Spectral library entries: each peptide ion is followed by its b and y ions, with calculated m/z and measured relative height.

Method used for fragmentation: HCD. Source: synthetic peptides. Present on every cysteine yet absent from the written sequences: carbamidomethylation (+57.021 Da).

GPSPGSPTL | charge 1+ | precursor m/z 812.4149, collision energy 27
155.0815 ... 2% "b2"
233.1496 ... 2% "y2"
242.1135 ... 8% "b3"
330.2024 ... 27% "y3"
339.1663 ... 4% "b4"
396.1878 ... 3% "b5"
417.2344 ... 7% "y4"
483.2198 ... 31% "b6"
571.3086 ... 100% "y6"
580.2725 ... 2% "b7"
658.3406 ... 8% "y7"
681.3203 ... 6% "b8"
755.3934 ... 1% "y8"

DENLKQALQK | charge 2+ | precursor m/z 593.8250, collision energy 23
147.1128 ... 46% "y1"
245.0768 ... 25% "b2"
275.1714 ... 33% "y2"
359.1198 ... 49% "b3"
388.2554 ... 14% "y3"
400.2009 ... 3% "b7(2+)"
456.7429 ... 5% "b8(2+)"
459.2926 ... 17% "y4"
471.7902 ... 72% "y8(2+)"
472.2038 ... 26% "b4"
520.7722 ... 7% "b9(2+)"
536.3115 ... 100% "y9(2+)"
587.3511 ... 42% "y5"
600.2988 ... 3% "b5"
715.4461 ... 46% "y6"
728.3574 ... 8% "b6"
799.3945 ... 15% "b7"
828.5302 ... 15% "y7"
912.4785 ... 27% "b8"
942.5731 ... 10% "y8"
1040.5371 ... 21% "b9"

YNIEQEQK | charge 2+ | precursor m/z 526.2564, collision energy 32
147.1128 ... 15% "y1"
275.1714 ... 23% "y2"
278.1135 ... 99% "b2"
391.1976 ... 6% "b3"
404.2140 ... 11% "y3"
532.2725 ... 31% "y4"
661.3151 ... 79% "y5"
774.3992 ... 100% "y6"
888.4421 ... 53% "y7"

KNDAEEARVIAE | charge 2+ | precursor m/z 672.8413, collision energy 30
219.0975 ... 11% "y2"
243.1452 ... 14% "b2"
358.1721 ... 20% "b3"
507.2542 ... 5% "b9(2+)"
563.7962 ... 58% "b10(2+)"
658.3882 ... 8% "y6"
687.2944 ... 4% "b6"
987.5106 ... 30% "y9"
1013.5010 ... 4% "b9"
1102.5375 ... 50% "y10"
1126.5851 ... 14% "b10"
1216.5804 ... 100% "y11"

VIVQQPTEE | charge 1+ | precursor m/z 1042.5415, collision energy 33
213.1598 ... 62% "b2"
277.1030 ... 10% "y2"
312.2282 ... 19% "b3"
378.1507 ... 10% "y3"
440.2867 ... 25% "b4"
475.2035 ... 100% "y4"
568.3453 ... 19% "b5"
603.2620 ... 11% "y5"
731.3206 ... 3% "y6"
830.3890 ... 3% "y7"

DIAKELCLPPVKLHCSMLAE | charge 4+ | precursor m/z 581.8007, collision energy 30
148.0604 ... 100% "y1"
219.0975 ... 34% "y2"
229.1183 ... 23% "b2"
300.1554 ... 2% "b3"
332.1816 ... 1% "y3"
415.7075 ... 8% "b7(2+)"
472.2495 ... 7% "b8(2+)"
520.7759 ... 4% "b9(2+)"
557.2930 ... 3% "b5"
569.3022 ... 6% "b10(2+)"
592.3163 ... 4% "b15(3+)"
618.8365 ... 12% "b11(2+)"
621.3270 ... 33% "b16(3+)"
642.8256 ... 3% "y11(2+)"
665.0071 ... 17% "b17(3+)"
670.3770 ... 9% "b6"
675.6825 ... 2% "y17(3+)"
691.3520 ... 31% "y12(2+)"
699.3616 ... 6% "y18(3+)"
702.7018 ... 9% "b18(3+)"
726.3809 ... 3% "b19(3+)"
807.9554 ... 4% "b14(2+)"
830.4077 ... 26% "b7"
931.4868 ... 4% "b16(2+)"
943.4918 ... 27% "b8"
997.0070 ... 6% "b17(2+)"
1040.5444 ... 2% "b9"
1137.5973 ... 6% "b10"

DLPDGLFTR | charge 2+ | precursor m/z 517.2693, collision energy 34
175.1190 ... 8% "y1"
229.1183 ... 10% "b2"
276.1666 ... 5% "y2"
403.2138 ... 100% "y7(2+)"
423.2350 ... 27% "y3"
536.3191 ... 6% "y4"
593.3406 ... 90% "y5"
708.3675 ... 95% "y6"
805.4203 ... 97% "y7"

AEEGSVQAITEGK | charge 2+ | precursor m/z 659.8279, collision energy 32
147.1128 ... 6% "y1"
201.0870 ... 100% "b2"
204.1343 ... 33% "y2"
330.1296 ... 13% "b3"
333.1768 ... 14% "y3"
387.1510 ... 3% "b4"
423.2400 ... 2% "y8(2+)"
434.2245 ... 81% "y4"
474.1831 ... 4% "b5"
547.3086 ... 29% "y5"
618.3457 ... 49% "y6"
746.4043 ... 60% "y7"
772.3472 ... 4% "b8"
845.4727 ... 29% "y8"
932.5048 ... 24% "y9"
989.5262 ... 60% "y10"
1118.5688 ... 46% "y11"